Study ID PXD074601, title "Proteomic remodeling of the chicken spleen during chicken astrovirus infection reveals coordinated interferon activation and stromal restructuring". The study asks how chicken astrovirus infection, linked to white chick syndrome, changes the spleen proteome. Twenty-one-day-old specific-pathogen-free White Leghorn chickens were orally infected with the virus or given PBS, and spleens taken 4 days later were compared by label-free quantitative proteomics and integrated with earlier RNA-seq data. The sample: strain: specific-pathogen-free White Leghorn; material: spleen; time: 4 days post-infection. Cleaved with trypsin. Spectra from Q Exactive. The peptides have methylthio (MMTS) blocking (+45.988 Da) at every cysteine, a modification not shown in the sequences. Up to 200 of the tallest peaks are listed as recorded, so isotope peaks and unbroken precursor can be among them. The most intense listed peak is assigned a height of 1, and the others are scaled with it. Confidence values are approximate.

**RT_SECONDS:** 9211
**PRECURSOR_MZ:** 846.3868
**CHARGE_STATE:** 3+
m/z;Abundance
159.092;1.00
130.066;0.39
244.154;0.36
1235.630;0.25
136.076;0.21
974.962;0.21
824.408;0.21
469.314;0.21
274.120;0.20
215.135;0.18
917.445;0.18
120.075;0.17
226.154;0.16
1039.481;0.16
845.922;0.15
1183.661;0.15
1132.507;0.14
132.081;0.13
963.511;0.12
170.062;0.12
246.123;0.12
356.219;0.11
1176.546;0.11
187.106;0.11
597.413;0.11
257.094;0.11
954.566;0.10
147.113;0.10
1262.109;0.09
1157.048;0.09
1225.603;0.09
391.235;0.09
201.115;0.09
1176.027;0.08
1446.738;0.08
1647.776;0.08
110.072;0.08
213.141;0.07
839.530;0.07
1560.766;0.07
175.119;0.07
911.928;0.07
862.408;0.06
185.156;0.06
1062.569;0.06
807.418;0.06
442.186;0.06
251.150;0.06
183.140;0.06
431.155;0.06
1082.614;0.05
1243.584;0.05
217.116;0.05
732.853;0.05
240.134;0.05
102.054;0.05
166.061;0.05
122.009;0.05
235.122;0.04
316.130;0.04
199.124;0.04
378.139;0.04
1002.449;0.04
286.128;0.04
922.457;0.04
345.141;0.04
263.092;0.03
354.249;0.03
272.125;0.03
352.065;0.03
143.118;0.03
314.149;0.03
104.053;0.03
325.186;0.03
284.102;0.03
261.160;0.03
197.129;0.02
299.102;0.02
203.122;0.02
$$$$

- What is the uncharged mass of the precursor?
  M = (m/z − 1.00728) × 3 = 2536.139 Da.

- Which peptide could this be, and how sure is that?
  {"WSWEDWSDCLTQDLEKPKPK": "99%"}

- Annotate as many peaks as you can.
  102.054: imm. E
147.113: y1
159.092: imm. W
226.154: y2-H2O
246.123: a2
274.120: b2
316.130: int. WE
345.141: int. TQD
352.065: int. SDC
354.249: y3-H2O
431.155: int. WED
442.186: b3-H2O
469.314: y4
597.413: y5
824.408: y14^2
839.530: y7
917.445: y15^2
954.566: y8
974.962: y16^2
1039.481: y17^2
1082.614: y9
1132.507: y18^2
1176.027: y19^2
1183.661: y10
1560.766: y13
1647.776: y14
Probable co-eluting peptide: EILVGDVGVTVTDPFK [z=2] - b3 356.219, y3 391.235, y7 807.418, y9 963.511